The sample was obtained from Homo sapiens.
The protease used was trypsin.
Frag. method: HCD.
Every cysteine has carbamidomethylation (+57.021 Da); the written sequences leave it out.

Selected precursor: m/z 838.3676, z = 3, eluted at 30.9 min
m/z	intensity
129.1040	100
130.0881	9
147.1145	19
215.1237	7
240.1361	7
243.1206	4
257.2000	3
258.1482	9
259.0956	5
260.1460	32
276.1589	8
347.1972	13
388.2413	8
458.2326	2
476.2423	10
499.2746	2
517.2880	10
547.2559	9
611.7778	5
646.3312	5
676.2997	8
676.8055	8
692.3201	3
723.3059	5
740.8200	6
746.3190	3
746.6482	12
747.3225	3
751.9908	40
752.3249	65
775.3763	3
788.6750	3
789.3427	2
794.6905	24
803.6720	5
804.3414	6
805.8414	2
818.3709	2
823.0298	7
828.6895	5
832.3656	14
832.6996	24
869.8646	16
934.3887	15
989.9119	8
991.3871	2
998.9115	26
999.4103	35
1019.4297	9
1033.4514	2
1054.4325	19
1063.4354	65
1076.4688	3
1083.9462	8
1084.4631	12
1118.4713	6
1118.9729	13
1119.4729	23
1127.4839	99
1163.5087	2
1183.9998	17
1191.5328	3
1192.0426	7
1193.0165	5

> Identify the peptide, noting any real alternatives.
MKKEEEEEEEENRMSEEAEK
Confidence: 99%

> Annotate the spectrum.
147.11 [y1], 276.16 [y2], 347.20 [y3], 476.24 [y4], 692.32 [y6], 547.26 [y9^2], 611.78 [y10^2], 676.30 [y11^2], 740.82 [y12^2], 869.86 [y14^2], 934.39 [y15^2], 998.91 [y16^2], 1063.44 [y17^2], 1127.48 [y18^2], 751.99 [y18^3], 1191.53 [y19^2], 794.69 [y19^3], 260.15 [b2], 388.24 [b3], 517.29 [b4], 646.33 [b5], 775.38 [b6], 1033.45 [b8], 1019.43 [b16^2], 1083.95 [b17^2], 1119.47 [b18^2], 1184.00 [b19^2], 129.10 [y1-H2O], 130.09 [y1-NH3], 258.15 [y2-H2O], 458.23 [y4-H2O], 1076.47 [y9-NH3], 989.91 [y16-H2O^2], 1054.43 [y17-H2O^2], 1118.47 [y18-H2O^2], 1118.97 [y18-NH3^2], 243.12 [b2-NH3], 499.27 [b4-H2O], 832.37 [precursor-H2O^3], 832.70 [precursor-NH3^3], 257.20 [internal KK], 259.10 [internal EE], 676.81 [y11^2 13C], 752.32 [y18^3 13C], 999.41 [y16^2 13C], 1192.04 [y19^2 13C]